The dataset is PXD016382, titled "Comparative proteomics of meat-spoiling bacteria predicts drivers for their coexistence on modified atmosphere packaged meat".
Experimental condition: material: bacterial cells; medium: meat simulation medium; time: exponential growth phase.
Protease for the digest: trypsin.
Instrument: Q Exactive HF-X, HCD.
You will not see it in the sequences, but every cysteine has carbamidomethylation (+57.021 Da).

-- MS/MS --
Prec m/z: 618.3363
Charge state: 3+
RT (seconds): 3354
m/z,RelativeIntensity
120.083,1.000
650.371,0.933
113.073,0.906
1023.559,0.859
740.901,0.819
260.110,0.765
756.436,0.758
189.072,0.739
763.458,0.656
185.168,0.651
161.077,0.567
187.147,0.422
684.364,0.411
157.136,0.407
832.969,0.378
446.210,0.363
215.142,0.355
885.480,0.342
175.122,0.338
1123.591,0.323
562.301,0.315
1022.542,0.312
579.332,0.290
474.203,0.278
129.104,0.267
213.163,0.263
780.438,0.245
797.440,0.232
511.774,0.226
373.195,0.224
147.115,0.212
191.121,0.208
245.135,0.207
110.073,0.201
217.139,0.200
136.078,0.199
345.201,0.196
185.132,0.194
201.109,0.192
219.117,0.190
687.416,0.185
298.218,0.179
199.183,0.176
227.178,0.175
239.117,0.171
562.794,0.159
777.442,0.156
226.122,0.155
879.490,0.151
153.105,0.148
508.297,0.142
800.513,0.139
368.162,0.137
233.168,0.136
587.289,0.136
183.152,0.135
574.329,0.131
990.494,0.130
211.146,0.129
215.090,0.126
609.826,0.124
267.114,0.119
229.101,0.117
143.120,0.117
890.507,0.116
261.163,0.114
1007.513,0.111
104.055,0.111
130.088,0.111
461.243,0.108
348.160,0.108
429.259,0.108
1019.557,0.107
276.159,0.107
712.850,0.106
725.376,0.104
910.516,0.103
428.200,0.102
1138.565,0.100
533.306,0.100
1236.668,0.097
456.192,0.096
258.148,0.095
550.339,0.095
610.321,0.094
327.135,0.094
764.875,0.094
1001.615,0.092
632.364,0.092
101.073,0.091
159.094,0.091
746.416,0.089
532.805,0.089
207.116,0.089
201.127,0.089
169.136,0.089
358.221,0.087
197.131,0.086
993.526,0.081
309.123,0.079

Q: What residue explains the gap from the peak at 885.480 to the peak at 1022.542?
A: That is a gap of 137.062, so it matches histidine (H) (residue mass 137.059).

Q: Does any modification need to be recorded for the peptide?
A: No modifications to list.

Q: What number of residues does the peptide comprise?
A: A total of 16 residues.

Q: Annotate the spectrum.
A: imm M = 104.055 | imm H = 110.073 | a2 = 161.077 | y1 = 175.122 | b2 = 189.072 | b3 = 260.110 | int AIL = 298.218 | a4 = 345.201 | int ILM = 358.221 | int THE = 368.162 | b4 = 373.195 | int MAIL = 429.259 | y8++ = 511.774 | y9++ = 562.301 | y11++ = 684.364 | y12++ = 740.901 | y6 = 756.436 | y14++ = 832.969 | y7 = 885.480 | y8 = 1022.542 | y9 = 1123.591 | y10 = 1236.668

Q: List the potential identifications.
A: GMAILMITHEPEIIER
How sure: confident

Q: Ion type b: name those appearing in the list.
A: b2, b3 and b4.